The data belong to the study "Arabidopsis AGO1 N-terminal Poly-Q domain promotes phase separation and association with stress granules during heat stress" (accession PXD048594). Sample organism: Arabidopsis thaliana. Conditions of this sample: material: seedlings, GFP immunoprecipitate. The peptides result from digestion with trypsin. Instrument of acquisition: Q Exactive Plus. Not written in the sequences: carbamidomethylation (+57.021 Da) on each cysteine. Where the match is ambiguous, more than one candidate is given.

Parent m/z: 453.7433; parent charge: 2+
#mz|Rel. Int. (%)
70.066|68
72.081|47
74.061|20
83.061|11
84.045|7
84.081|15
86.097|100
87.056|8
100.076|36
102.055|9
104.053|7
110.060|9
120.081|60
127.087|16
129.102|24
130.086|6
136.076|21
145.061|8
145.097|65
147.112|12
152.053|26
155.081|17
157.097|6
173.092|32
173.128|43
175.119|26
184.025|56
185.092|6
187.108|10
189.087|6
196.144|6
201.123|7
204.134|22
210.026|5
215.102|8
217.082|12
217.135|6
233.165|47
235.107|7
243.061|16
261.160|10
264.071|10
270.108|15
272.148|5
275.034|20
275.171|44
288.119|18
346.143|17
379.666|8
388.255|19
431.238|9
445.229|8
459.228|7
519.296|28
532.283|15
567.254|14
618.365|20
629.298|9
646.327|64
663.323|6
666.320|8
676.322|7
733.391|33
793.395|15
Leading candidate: LFNTNAAR
Certainty: 0.90
Also possible: none close
Formula: C39H63N13O12
Intensity explained: 30%
Neutral mass: 905.472 Da
Matched peaks:
74.06 T immonium
86.10 L/I immonium
87.06 N immonium
120.08 F immonium
175.12 y1
233.17 a2
261.16 b2
431.24 y4
445.23 prec-NH3 2+
459.23 b4-NH3
532.28 y5
629.30 y6-NH3
646.33 y6
793.40 y7
Likely also present: ATDVMIAGK (2+), giving y1 147.11, b2 173.09, y2 204.13, y3 275.17, b3 288.12, y4 388.26, y5 519.30, y6 618.37, y7 733.39